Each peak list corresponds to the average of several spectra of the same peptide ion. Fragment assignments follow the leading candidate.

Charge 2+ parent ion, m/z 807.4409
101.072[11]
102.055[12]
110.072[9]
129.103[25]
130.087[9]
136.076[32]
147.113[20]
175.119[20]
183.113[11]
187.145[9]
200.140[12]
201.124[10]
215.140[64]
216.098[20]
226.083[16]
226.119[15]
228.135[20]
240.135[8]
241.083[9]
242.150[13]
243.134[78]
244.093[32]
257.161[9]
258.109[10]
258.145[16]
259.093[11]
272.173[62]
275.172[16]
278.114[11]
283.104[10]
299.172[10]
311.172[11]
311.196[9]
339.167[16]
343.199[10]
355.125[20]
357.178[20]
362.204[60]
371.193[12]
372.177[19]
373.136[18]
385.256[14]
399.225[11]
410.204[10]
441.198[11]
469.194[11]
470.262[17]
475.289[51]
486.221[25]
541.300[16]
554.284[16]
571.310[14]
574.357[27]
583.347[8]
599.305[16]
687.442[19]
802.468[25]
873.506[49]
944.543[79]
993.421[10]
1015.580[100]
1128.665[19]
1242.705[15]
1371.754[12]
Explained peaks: 101.072 is imm Q | 102.055 is imm E | 129.103 is y1-H2O | 130.087 is y1-NH3 | 147.113 is y1 | 183.113 is internal LS-H2O | 200.140 is internal NL-CO | 201.124 is internal LS | 215.140 is a2 | 216.098 is internal SQ | 226.083 is internal EN-H2O | 228.135 is internal NL | 241.083 is internal EE-H2O | 243.134 is b2 | 244.093 is internal EN | 257.161 is y2-H2O | 258.109 is internal AAD | 258.145 is y2-NH3 | 259.093 is internal EE | 275.172 is y2 | 299.172 is internal NLA | 339.167 is internal ENL-H2O | 355.125 is internal EEN-H2O | 357.178 is internal ENL | 362.204 is y3 | 371.193 is internal AADI | 372.177 is b3 | 373.136 is internal EEN | 399.225 is internal ADIV | 469.194 is b4-NH3 | 475.289 is y4 | 486.221 is b4 | 571.310 is a5 | 574.357 is y5 | 599.305 is b5 | 687.442 is y6 | 802.468 is y7 | 873.506 is y8 | 944.543 is y9 | 1015.580 is y10 | 1128.665 is y11 | 1242.705 is y12 | 1371.754 is y13
Suggested sequence: LEENLAAADIVLSQK
Posterior probability: 0.99
Calculated monoisotopic mass: 1612.8672 Da
Share of listed intensity explained: 77%
Bond coverage: 13 of 14
Residues whose order the peaks leave open: L1-E2

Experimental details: The sample derives from Escherichia coli. Precursors were fragmented using HCD.